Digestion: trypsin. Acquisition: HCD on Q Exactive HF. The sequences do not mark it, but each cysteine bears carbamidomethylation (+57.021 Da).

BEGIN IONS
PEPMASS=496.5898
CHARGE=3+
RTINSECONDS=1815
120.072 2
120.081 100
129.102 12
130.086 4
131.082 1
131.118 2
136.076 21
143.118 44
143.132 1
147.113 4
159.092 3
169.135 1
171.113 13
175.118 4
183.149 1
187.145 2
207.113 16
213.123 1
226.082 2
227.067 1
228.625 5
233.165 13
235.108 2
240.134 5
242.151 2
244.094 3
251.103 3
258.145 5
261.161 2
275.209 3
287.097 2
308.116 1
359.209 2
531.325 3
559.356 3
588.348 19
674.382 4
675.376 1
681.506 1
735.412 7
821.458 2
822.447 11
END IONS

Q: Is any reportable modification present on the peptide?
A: The answer is no.

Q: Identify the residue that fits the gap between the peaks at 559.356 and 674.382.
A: Observed 115.026, residue mass 115.027, matched to aspartate (D).

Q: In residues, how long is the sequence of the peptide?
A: It has 12 residues.

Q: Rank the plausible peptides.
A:
* FLQDYFDGNLKK, probability 0.99

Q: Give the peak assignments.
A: 120.081 = immonium F, 129.102 = y1-H2O, 130.086 = y1-NH3, 136.076 = immonium Y, 147.113 = y1, 233.165 = a2, 242.151 = LQ internal, 244.094 = QD internal, 261.161 = b2, 275.209 = y2, 287.097 = DGN internal, 559.356 = y5, 674.382 = y6, 821.458 = y7

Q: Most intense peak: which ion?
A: mz=120.081; ion=immonium F; description=the immonium ion of phenylalanine

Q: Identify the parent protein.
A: Protein disulfide-isomerase A3 (PDIA3, Q8JG64), residues 350 to 361.